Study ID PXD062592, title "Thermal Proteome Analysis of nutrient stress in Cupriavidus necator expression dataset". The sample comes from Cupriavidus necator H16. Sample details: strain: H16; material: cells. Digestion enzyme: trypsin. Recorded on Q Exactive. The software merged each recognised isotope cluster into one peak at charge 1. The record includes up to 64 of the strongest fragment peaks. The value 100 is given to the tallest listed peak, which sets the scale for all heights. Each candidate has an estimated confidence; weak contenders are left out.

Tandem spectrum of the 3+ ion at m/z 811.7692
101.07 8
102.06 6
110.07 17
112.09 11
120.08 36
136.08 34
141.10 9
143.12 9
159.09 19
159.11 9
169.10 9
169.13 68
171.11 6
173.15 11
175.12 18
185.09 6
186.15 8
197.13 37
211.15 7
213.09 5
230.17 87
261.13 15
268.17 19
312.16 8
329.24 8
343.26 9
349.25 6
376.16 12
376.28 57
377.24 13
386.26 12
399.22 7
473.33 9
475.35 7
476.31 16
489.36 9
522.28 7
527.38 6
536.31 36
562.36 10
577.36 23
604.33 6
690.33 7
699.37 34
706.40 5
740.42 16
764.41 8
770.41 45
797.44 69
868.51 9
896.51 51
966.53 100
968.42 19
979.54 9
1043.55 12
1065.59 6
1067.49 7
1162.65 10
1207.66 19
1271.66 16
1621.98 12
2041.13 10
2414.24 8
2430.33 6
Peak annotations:
120.08  immonium F
136.08  immonium Y
143.12  int VA-CO
169.13  int PV-CO
171.11  int VA
185.09  int DP-CO
197.13  int PV
213.09  int DP
230.17  cleaved tag
261.13  int M[Oxidation]L
268.17  int PVA
312.16  int DPV
349.25  a1
376.16  int M[Oxidation]LD
376.28  y1
377.24  b1
476.31  b2
536.31  y2
577.36  b3
699.37  y3
740.42  b4
770.41  y4
797.44  b5
868.51  a6
896.51  b6
966.53  y6
979.54  b7-CH4SO
1043.55  b7
1065.59  y7
1162.65  y8
1207.66  b9-CH4SO
1271.66  b9
Peptide: [TMT6plex]-FVTYGVM[Oxidation]LDPVPVAYC[Carbamidomethyl]K[TMT6plex]
Confidence in the match: 99%
Molecular formula: C108[13C]8H179N21[15N]2O29S2
Mass error: -1.3 ppm
Explained intensity: 75%
Bond coverage: 14 of 16
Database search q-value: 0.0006
Species: Cupriavidus necator
Measured neutral mass: 2432.286 Da
Residues the ladder does not order: L8-D9, P12-V13